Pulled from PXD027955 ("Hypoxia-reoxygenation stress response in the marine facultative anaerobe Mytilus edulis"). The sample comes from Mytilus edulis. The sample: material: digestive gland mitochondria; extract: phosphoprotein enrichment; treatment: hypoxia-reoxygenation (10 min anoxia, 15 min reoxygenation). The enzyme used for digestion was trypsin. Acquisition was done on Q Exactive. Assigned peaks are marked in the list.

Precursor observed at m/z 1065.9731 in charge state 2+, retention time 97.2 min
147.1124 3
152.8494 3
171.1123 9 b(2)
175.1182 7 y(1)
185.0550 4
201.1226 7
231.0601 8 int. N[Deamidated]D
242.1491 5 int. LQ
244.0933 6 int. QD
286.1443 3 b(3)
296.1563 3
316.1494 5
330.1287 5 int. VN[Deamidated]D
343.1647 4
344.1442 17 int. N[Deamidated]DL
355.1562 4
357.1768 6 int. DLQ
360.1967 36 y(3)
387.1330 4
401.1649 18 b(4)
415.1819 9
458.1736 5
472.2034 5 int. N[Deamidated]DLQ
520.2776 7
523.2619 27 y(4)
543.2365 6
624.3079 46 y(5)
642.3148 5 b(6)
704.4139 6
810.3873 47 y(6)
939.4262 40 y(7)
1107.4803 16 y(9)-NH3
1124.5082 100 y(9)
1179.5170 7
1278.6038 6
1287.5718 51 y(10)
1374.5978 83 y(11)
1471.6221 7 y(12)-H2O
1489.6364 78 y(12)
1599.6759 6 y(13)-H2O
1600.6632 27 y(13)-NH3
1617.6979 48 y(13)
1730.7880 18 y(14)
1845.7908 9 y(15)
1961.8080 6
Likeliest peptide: AVN[Deamidated]DLQDSYGQEWTYGQR
Match probability: 0.99
PTMs: deamidation on N3
Elemental formula: C92H131N25O34
Neutral mass: 2129.932 Da
Stretches of unproven order: A1-V2, G10-Q11, G16-Q17